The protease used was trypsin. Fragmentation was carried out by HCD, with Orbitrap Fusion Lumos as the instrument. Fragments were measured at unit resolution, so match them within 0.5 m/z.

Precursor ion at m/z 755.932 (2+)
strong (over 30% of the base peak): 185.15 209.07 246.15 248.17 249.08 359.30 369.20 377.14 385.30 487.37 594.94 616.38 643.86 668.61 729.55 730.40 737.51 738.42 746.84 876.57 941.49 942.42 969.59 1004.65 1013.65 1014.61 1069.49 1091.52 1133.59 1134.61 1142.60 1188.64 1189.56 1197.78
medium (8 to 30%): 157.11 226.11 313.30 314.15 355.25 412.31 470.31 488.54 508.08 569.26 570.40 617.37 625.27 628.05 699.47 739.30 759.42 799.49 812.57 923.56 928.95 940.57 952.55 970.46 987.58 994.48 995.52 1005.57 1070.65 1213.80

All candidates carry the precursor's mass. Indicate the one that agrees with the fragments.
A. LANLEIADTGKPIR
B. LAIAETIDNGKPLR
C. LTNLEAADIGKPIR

Candidate B, LAIAETIDNGKPLR. The counts of b and y ions that match are 8 for A, 11 for B and 8 for C.

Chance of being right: 99%
Fragment assignments:
385.30	y_3 +PLR
570.40	y_5 +GK
799.49	y_7 +DN
1013.65	y_9 +TI
1142.60	y_10 +E
1213.80	y_11 +A
699.47	y_13^2+ +AI
185.15	b_2 +LA
369.20	b_4 +IA
941.49	b_9
923.56	b_9-18
470.31	a_5
157.11	a_2 or y_1-18
746.84	precursor-18^2+